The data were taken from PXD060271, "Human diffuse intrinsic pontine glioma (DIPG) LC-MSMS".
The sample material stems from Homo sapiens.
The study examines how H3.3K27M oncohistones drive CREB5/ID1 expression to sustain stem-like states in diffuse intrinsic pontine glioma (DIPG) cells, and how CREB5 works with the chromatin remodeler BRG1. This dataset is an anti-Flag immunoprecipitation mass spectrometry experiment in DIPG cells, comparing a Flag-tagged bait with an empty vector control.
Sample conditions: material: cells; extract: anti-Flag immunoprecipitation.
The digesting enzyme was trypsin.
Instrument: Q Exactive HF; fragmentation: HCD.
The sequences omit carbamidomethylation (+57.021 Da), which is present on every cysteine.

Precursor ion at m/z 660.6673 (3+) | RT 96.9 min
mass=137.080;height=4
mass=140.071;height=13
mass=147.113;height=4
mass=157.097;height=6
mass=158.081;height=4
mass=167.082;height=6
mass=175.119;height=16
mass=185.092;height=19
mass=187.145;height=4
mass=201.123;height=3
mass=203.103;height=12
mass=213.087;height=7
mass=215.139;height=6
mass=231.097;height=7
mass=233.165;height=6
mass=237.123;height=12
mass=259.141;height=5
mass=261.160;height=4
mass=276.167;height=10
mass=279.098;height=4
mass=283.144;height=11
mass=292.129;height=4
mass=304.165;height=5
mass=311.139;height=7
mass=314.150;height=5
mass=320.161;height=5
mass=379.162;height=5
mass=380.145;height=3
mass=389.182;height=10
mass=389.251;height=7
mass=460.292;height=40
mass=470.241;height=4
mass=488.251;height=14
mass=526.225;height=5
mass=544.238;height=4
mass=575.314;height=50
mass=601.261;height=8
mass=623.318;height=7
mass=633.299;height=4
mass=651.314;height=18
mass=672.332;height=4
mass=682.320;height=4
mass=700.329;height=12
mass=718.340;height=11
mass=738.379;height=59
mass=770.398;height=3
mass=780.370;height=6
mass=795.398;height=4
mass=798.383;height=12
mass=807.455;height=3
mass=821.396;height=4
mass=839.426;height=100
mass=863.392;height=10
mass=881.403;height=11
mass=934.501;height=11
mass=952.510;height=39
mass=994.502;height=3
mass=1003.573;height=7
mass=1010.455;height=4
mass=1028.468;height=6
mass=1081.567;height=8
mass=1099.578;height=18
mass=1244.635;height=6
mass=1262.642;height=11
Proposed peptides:
1. ETPSFGVYFLTYDALTR: confident, 99%
Molecular formula: C93H134N20O28
Calculated monoisotopic mass: 1978.9676 Da
Precursor mass error: +6.3 ppm
Backbone bonds with an ion: 11 of 16
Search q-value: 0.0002
From protein: Mitochondrial basic amino acids transporter (SLC25A29, Q8N8R3)
Fragment assignments:
mass=137.080;height=4 "?"
mass=140.071;height=13 "?"
mass=147.113;height=4 "?"
mass=157.097;height=6 "internal-GV"
mass=158.081;height=4 "?"
mass=167.082;height=6 "internal-PS-H2O"
mass=175.119;height=16 "y1"
mass=185.092;height=19 "internal-PS"
mass=187.145;height=4 "internal-LT-CO"
mass=201.123;height=3 "?"
mass=203.103;height=12 "a2"
mass=213.087;height=7 "b2-H2O"
mass=215.139;height=6 "internal-LT"
mass=231.097;height=7 "b2"
mass=233.165;height=6 "internal-FL-CO"
mass=237.123;height=12 "?"
mass=259.141;height=5 "y2-NH3"
mass=261.160;height=4 "internal-FL"
mass=276.167;height=10 "y2"
mass=279.098;height=4 "internal-YD"
mass=283.144;height=11 "internal-YF-CO"
mass=292.129;height=4 "internal-SFG"
mass=304.165;height=5 "internal-FGV"
mass=311.139;height=7 "internal-YF"
mass=314.150;height=5 "?"
mass=320.161;height=5 "internal-GVY"
mass=379.162;height=5 "?"
mass=380.145;height=3 "internal-TYD"
mass=389.182;height=10 "internal-PSFG"
mass=389.251;height=7 "y3"
mass=460.292;height=40 "y4"
mass=470.241;height=4 "?"
mass=488.251;height=14 "internal-PSFGV"
mass=526.225;height=5 "?"
mass=544.238;height=4 "b5-H2O"
mass=575.314;height=50 "y5"
mass=601.261;height=8 "b6-H2O"
mass=623.318;height=7 "?"
mass=633.299;height=4 "?"
mass=651.314;height=18 "internal-PSFGVY"
mass=672.332;height=4 "?"
mass=682.320;height=4 "?"
mass=700.329;height=12 "b7-H2O"
mass=718.340;height=11 "b7"
mass=738.379;height=59 "y6"
mass=770.398;height=3 "?"
mass=780.370;height=6 "?"
mass=795.398;height=4 "?"
mass=798.383;height=12 "?"
mass=807.455;height=3 "?"
mass=821.396;height=4 "?"
mass=839.426;height=100 "y7"
mass=863.392;height=10 "b8-H2O"
mass=881.403;height=11 "b8"
mass=934.501;height=11 "y8-H2O"
mass=952.510;height=39 "y8"
mass=994.502;height=3 "?"
mass=1003.573;height=7 "?"
mass=1010.455;height=4 "b9-H2O"
mass=1028.468;height=6 "b9"
mass=1081.567;height=8 "y9-H2O"
mass=1099.578;height=18 "y9"
mass=1244.635;height=6 "y10-H2O"
mass=1262.642;height=11 "y10"